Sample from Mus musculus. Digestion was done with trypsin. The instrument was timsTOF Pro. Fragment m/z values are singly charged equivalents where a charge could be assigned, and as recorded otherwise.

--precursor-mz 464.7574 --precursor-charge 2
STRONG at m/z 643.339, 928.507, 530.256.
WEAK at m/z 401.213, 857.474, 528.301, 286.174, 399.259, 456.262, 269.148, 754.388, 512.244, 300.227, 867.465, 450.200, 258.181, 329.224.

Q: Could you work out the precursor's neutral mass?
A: 927.500 Da, found by subtracting 1.00728 from the m/z and multiplying the difference by 2.

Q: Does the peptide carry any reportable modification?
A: Yes, list hydroxyisobutyrylation on K2.

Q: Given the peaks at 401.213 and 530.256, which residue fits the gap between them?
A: Taking the difference yields 129.043, in agreement with glutamate (E), residue mass 129.043.

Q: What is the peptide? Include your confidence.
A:
  AK(hib)LEPER: very likely, 90%

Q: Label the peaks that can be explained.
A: 401.213 -> y3; 530.256 -> y4; 643.339 -> y5; 857.474 -> y6; 286.174 -> b2; 399.259 -> b3; 528.301 -> b4; 754.388 -> b6; 512.244 -> y4-18; 269.148 -> b2-17; 258.181 -> a2; 928.507 -> precursor

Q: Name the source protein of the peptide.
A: Homogentisate 1,2-dioxygenase (Hgd, O09173), residues 384 to 390.

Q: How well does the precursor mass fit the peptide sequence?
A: That is an error of -2.5 ppm, since the calculated m/z is 464.7585.